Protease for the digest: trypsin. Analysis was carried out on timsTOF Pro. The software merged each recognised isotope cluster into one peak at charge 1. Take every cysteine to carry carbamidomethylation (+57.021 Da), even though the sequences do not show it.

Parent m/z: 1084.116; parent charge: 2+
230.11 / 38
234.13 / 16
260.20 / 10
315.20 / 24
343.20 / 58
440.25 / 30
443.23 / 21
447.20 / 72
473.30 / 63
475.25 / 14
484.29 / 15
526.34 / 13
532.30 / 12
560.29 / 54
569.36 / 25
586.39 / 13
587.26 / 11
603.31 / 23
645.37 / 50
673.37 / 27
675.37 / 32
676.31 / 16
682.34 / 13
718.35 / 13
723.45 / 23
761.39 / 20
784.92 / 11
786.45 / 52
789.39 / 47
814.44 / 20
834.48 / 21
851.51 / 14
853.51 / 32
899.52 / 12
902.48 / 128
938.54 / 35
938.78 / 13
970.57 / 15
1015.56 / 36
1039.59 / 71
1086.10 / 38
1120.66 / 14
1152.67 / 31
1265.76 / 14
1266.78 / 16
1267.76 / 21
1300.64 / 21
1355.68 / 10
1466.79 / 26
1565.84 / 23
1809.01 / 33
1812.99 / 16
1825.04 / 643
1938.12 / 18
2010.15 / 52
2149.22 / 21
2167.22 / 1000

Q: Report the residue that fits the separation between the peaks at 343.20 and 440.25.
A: Subtraction gives 97.05, which matches the residue mass of proline (P) (97.05).

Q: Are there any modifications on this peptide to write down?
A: No, none to report.

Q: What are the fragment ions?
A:
| m/z | ion |
|---|---|
| 2167.22 | p |
| 1825.04 | y15 |
| 902.48 | b8 |
| 447.20 | internal PYW |
| 1039.59 | y9 |
| 473.30 | y4 |
| 343.20 | b4 |
| 560.29 | internal IPYW |
| 786.45 | internal PYWLLL |
| 789.39 | b7 |
| 230.11 | b3 |
| 1015.56 | b9 |
| 938.54 | y8 |
| 1152.67 | y10 |
| 440.25 | b5 |
| 673.37 | internal PYWLL |
| 569.36 | y5-NH3 |
| 315.20 | a4 |
| 723.45 | y6 |
| 603.31 | b6 |
| 834.48 | y7-NH3 |
| 761.39 | a7 |
| 1938.12 | y16 |
| 1265.76 | y11 |
| 851.51 | y7 |
| 526.34 | internal WLLL |
| 586.39 | y5 |

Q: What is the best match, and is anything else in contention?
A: SAAIPYWLLLTSQHLNVIK, probability 99%

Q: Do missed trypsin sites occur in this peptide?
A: None present.